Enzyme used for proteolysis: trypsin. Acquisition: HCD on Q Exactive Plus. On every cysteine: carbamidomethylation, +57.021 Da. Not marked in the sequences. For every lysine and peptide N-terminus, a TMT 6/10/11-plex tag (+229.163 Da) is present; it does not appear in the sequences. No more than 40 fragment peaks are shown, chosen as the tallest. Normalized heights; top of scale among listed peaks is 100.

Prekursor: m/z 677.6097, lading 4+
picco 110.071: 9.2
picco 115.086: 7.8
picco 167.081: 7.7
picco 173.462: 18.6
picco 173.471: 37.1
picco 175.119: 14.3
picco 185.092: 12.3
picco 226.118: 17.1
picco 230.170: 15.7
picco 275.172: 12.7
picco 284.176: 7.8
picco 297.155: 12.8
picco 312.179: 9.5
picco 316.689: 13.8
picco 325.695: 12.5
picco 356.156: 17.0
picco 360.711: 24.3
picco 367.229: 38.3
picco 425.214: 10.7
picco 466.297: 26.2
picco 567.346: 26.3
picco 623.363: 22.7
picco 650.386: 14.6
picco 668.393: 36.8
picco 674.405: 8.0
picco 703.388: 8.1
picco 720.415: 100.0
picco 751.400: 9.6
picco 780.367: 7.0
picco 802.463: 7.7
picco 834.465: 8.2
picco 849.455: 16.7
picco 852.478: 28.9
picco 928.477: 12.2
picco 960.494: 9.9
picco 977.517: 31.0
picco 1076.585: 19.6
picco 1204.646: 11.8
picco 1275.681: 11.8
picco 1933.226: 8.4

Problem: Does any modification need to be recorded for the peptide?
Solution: No.

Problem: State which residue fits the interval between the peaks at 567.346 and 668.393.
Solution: The residue matching the gap of 101.047 is threonine (T), residue mass 101.048.

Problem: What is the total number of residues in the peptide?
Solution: It contains 23 residues.

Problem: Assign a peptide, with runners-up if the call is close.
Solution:
* HVTTPSPGSNPQAQVQEPPTLHR (0.99)

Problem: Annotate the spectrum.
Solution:
mz,ion
110.071,imm H
167.081,internal PS-H2O
175.119,y1
185.092,internal PS
226.118,internal PQ
230.170,tag ion
275.172,b3-H2O^2+
284.176,b3^2+
297.155,internal PQA
312.179,y2
325.695,b4-H2O^2+
356.156,internal PGSN
360.711,y6^2+
367.229,b1
425.214,internal PQAQ
466.297,b2
567.346,b3
623.363,y5
650.386,b4-H2O
668.393,b4
703.388,y6-NH3
720.415,y6
834.465,b6-H2O
849.455,y7
852.478,b6
928.477,y17^2+
960.494,y8-NH3
977.517,y8
1076.585,y9
1204.646,y10
1275.681,y11

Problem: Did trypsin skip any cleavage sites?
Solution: None present.

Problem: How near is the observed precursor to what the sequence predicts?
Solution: Using the theoretical m/z of 677.6083, one obtains an error of +2.1 ppm.

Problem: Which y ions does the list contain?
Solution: y1, y2, y5, y6, y7, y8, y9, y10, y11 and y17.